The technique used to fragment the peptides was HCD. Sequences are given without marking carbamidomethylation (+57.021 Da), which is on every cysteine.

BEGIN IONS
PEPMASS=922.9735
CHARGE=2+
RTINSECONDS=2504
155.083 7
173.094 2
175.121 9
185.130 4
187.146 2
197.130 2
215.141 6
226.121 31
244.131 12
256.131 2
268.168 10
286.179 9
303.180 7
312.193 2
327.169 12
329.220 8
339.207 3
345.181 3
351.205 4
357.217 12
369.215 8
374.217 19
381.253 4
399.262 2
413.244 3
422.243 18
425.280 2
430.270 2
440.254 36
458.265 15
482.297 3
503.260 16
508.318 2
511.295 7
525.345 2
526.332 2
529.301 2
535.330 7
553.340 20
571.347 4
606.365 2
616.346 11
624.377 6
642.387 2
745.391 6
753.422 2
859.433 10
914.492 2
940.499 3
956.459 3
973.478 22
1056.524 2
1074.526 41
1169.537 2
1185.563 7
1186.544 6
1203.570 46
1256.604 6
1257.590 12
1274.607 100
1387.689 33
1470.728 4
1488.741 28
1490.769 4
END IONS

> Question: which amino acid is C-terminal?
That is arginine (R).

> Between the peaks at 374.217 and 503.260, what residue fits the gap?
The interval measures 129.043 and matches glutamate (E), residue mass 129.043.

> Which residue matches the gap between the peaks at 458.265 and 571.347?
Spacing 113.082 -> leucine or isoleucine (L/I), residue mass 113.084.

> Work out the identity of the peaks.
y1	175.121
y2	303.180
y3	374.217
y4	503.260
y5	616.346
y6	745.391
y7	859.433
y8	973.478
y9	1074.526
y10	1203.570
y11	1274.607
y12	1387.689
y13	1488.741
b2	173.094
b3	244.131
b4	357.217
b5	458.265
b6	571.347
b7	642.387
y8-17	956.459
y9-18	1056.524
y10-18	1185.563
y10-17	1186.544
y11-18	1256.604
y11-17	1257.590
y13-18	1470.728
b2-18	155.083
b3-18	226.121
b4-18	339.207
b5-18	440.254
b6-18	553.340
b7-18	624.377
b8-18	753.422
a4	329.220
a5	430.270
AL internal	185.130
LT-28 internal	187.146
LT-18 internal	197.130
LT internal	215.141
TAL-18 internal	268.168
TAL internal	286.179
ALTI internal	399.262

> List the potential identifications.
ATALTIAETNNELEAQR
Reliability: 99%

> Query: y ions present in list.
y1, y2, y3, y4, y5, y6, y7, y8, y9, y10, y11, y12 and y13.

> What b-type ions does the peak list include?
b2, b3, b4, b5, b6 and b7.